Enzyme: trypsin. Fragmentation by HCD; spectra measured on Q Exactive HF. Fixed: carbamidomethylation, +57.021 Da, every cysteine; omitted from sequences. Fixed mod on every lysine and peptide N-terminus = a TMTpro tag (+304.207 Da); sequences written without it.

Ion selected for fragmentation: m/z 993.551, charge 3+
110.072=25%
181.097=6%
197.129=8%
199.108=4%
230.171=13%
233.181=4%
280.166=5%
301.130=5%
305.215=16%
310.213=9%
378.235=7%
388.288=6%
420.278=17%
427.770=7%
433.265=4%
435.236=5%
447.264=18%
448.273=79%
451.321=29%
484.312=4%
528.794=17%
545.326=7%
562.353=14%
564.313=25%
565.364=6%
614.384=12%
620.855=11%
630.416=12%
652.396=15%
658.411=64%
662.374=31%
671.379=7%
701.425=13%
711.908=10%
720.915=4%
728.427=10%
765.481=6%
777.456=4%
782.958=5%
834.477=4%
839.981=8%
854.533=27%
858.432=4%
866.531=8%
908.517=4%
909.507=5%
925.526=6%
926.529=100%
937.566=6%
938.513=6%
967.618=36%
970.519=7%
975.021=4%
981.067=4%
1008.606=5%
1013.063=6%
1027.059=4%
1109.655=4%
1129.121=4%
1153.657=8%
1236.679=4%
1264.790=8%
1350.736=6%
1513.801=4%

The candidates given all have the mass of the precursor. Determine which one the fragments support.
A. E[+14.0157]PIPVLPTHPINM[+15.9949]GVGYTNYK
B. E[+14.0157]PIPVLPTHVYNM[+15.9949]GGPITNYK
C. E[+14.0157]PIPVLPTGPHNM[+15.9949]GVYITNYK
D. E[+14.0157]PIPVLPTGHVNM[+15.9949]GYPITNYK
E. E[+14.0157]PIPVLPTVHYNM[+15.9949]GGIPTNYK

E[+14.0157]PIPVLPTVHYNM[+15.9949]GGIPTNYK (E).

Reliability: good, 90%
Peaks accounted for: y5+ = 926.529, b1+ = 448.273, b3+ = 658.411, b6+ = 967.618, y1+ = 451.321, b5+ = 854.533, imm(H) = 110.072, a1+ = 420.278, intact tag = 305.215, b10++ = 701.425, y2+ = 614.384, a3+ = 630.416, y3+ = 728.427, int IPV = 310.213, b12++ = 839.981, b9+ = 1264.790, int PV = 197.129, y8+ = 1153.657, b15++ = 970.519, b2+ = 545.326, int PT-H2O = 181.097, y10-CH4SO+ = 1350.736, int HY = 301.130, y5-NH3+ = 909.507, b11++ = 782.958, int PTVH = 435.236, y5-H2O+ = 908.517, b16++ = 1027.059, int PT = 199.108, y11-CH4SO+ = 1513.801